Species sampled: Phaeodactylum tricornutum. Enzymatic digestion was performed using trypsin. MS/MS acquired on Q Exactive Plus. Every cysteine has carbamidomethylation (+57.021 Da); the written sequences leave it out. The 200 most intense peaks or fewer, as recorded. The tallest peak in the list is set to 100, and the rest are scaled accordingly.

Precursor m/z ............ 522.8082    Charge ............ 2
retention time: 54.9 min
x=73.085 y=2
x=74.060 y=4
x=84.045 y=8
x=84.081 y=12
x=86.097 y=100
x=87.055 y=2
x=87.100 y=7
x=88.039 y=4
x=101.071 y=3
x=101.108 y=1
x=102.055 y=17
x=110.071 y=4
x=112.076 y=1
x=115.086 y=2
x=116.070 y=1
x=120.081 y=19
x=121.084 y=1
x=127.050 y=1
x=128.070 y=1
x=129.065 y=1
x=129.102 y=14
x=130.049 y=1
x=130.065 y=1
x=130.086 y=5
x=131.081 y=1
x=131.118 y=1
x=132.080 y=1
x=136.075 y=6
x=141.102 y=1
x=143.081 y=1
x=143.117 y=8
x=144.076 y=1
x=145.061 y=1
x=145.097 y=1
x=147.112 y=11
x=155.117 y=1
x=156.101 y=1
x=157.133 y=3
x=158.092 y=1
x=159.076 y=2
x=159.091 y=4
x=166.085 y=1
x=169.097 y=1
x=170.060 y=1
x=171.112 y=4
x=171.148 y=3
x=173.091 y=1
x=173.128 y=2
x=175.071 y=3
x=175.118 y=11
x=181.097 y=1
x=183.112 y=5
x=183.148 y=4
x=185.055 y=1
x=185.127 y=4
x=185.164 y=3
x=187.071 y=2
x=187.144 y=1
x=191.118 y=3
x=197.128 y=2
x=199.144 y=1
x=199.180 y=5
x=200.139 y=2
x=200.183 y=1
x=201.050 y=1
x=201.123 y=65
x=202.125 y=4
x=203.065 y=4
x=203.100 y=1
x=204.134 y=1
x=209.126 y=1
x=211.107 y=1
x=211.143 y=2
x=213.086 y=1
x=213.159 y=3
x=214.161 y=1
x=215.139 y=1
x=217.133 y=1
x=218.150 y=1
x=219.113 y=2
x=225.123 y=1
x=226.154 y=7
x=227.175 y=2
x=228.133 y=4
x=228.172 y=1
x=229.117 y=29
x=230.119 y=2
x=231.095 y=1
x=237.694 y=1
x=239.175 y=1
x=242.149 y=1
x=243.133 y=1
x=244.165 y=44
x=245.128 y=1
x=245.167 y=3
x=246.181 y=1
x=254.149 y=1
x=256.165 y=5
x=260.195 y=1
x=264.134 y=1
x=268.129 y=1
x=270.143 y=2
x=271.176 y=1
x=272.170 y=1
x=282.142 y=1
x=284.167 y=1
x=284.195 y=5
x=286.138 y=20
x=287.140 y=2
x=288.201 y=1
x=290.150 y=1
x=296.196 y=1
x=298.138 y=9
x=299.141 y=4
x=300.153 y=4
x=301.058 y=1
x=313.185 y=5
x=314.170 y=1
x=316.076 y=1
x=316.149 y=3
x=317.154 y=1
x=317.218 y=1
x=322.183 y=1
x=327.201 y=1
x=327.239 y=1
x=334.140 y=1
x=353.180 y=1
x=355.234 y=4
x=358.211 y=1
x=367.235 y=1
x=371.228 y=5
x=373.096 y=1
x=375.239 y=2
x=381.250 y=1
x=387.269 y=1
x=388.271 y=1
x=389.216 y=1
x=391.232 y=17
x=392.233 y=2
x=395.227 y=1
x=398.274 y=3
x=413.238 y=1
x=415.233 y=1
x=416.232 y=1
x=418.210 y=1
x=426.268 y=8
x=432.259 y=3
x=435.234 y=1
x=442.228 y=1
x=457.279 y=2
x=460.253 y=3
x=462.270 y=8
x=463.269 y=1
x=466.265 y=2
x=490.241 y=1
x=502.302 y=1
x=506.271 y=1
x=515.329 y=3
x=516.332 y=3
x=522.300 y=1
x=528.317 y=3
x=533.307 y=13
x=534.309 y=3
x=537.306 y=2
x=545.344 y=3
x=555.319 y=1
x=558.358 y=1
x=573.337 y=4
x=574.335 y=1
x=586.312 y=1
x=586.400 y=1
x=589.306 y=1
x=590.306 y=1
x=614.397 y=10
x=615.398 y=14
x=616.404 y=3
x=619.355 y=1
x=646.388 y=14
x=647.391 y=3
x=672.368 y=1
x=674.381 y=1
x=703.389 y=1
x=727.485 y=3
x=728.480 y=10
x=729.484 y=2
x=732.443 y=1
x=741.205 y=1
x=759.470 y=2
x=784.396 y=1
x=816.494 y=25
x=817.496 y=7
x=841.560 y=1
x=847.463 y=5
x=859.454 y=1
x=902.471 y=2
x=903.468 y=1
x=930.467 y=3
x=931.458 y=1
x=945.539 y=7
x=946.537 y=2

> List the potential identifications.
VEGLLAAFPK
P(correct): 99%

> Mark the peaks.
- immonium E-H2O, 84.045
- immonium K-NH3, 84.081
- immonium L/I, 86.097
- immonium L/I M+1, 87.100
- immonium K, 101.108
- immonium E, 102.055
- internal AA-CO, 115.086
- immonium F, 120.081
- immonium F M+1, 121.084
- y1-H2O, 129.102
- y1-NH3, 130.086
- internal AA, 143.081
- internal GL-CO, 143.117
- y1, 147.112
- internal LA-CO, 157.133
- internal EG-CO, 159.076
- internal GL, 171.112
- internal LA, 185.127
- internal EG, 187.071
- internal AF-CO, 191.118
- internal LL-CO, 199.180
- internal LL-CO M+1, 200.183
- a2, 201.123
- a2 M+1, 202.125
- b2-H2O, 211.107
- internal FP-CO, 217.133
- internal AF, 219.113
- y2-H2O, 226.154
- internal LL, 227.175
- b2, 229.117
- b2 M+1, 230.119
- y2, 244.165
- internal FP, 245.128
- y2 M+1, 245.167
- internal LAA, 256.165
- b3-H2O, 268.129
- internal EGL-H2O, 282.142
- internal GLL, 284.195
- b3, 286.138
- b3 M+1, 287.140
- internal AAF, 290.150
- internal EGL, 300.153
- internal GLLA, 355.234
- y3, 391.232
- y3 M+1, 392.233
- internal EGLL, 413.238
- y4, 462.270
- y4 M+1, 463.269
- y5, 533.307
- y5 M+1, 534.309
- y6, 646.388
- y6 M+1, 647.391
- y7, 759.470
- y8, 816.494
- y8 M+1, 817.496
- y9, 945.539
- y9 M+1, 946.537
Likely also present: DSLIVQVIR (2+), giving y1 175.118, b2 203.065, y2 288.201, b3 316.149, y3 387.269, y4 515.329, y5 614.397, y6 727.485